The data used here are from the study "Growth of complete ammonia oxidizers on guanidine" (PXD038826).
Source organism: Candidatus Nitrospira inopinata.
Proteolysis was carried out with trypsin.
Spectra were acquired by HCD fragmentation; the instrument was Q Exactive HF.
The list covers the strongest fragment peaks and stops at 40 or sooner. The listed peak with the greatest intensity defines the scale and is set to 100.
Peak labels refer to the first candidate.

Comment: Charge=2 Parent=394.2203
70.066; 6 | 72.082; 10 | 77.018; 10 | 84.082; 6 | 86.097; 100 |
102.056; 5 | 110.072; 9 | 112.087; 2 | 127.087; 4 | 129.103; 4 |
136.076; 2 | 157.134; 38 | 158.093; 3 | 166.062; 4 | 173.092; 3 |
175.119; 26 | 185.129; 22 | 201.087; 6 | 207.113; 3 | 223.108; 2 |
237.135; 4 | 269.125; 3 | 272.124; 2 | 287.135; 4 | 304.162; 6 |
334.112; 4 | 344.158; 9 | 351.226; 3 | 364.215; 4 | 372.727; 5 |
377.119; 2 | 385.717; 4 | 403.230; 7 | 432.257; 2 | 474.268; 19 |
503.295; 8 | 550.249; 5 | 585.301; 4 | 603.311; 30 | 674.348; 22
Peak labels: 175.119 -> y1; 304.162 -> y2; 403.230 -> y3; 474.268 -> y4; 603.311 -> y5; 674.348 -> y6; 185.129 -> b2; 158.093 -> y1-NH3; 287.135 -> y2-NH3; 585.301 -> y5-H2O; 157.134 -> a2; 173.092 -> AE-CO internal; 201.087 -> AE internal; 272.124 -> AEA internal; 72.082 -> imm(V); 86.097 -> imm(L/I); 102.056 -> imm(E); 112.087 -> imm(R-NH3)
Call: LAEAVER
Certainty: very strong, 99%
PTMs: none
Calculated monoisotopic mass: 786.4236 Da
Precursor mass error: +3.1 ppm
Intensity explained: 75%
Cleavages seen: 6 of 6
Protein match: Aminotransferase (dapL, A0A0S4KSR8)
Measured neutral mass: 786.426 Da